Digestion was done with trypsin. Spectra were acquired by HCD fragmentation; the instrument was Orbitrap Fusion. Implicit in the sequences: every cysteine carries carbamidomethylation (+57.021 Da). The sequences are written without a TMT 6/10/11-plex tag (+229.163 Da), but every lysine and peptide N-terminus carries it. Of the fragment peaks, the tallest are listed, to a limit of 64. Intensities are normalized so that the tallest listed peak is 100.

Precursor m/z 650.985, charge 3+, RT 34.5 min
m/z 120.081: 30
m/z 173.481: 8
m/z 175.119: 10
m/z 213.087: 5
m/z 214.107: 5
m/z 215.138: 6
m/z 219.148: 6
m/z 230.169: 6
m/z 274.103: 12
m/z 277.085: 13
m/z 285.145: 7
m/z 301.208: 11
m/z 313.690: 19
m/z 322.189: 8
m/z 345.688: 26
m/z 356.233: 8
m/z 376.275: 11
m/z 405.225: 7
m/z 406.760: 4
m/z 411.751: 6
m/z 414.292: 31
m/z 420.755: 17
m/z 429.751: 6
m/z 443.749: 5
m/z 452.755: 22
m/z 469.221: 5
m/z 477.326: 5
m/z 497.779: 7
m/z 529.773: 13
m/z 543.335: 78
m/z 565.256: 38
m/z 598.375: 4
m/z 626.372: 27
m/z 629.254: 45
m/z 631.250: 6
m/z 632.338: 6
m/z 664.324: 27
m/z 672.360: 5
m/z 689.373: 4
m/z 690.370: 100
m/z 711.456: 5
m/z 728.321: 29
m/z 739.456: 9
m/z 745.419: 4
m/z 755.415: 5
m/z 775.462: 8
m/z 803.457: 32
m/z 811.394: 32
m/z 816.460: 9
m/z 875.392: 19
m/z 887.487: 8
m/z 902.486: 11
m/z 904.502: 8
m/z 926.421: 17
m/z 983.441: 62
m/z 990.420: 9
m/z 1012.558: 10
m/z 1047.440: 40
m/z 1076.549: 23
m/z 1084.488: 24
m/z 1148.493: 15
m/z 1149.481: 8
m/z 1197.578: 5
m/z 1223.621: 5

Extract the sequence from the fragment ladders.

Precursor m/z 650.985 at 3+ works out to 1949.933 Da neutral mass.

y ladder, starting at 19.018 for water plus a proton, read from the C-terminus:
y1 175.119: +156.101 = R
y2 322.189: +147.070 = F
y3 469.221: +147.032 = M(+15.99)
y4 629.254: +160.033 = C(+57.02)
y5 728.321: +99.067 = V
y6 875.392: +147.071 = F
y7 990.420: +115.028 = D
y8 1047.440: +57.020 = G
y9 1148.493: +101.053 = T
Subtracting the last y ion from MH+: 802.45 = unidentified residues

b series | from N-terminus | start H+ (1.007):
b1 301.208: +300.201 = A with the terminal +229.16
b2 414.292: +113.084 = L/I
b3 543.335: +129.043 = E
b4 690.370: +147.035 = M(+15.99)
b5 803.457: +113.087 = L/I
b6 904.502: +101.045 = T
b8 1076.549: +172.047 = a mass that would fit D + G
b9 1223.621: +147.072 = F

Result: ALEM(ox)LTGDFVCM(ox)FR, 1949.925 Da (calculated). The masses do not tell L from I, so that choice is not read from the ladders.

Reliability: 99%
Peak assignments:
120.081,F immonium
175.119,y1
215.138,internal LT
230.169,cleaved tag
274.103,internal TGD
277.085,internal EM(ox)
301.208,b1
322.189,y2
405.225,y3-CH4SO
414.292,b2
469.221,y3
543.335,b3
565.256,y4-CH4SO
626.372,b4-CH4SO
629.254,y4
664.324,y5-CH4SO
672.360,b4-H2O
690.370,b4
728.321,y5
739.456,b5-CH4SO
775.462,a5
803.457,b5
811.394,y6-CH4SO
875.392,y6
904.502,b6
926.421,y7-CH4SO
983.441,y8-CH4SO
990.420,y7
1012.558,b8-CH4SO
1047.440,y8
1076.549,b8
1084.488,y9-CH4SO
1148.493,y9
1197.578,y10-CH4SO
1223.621,b9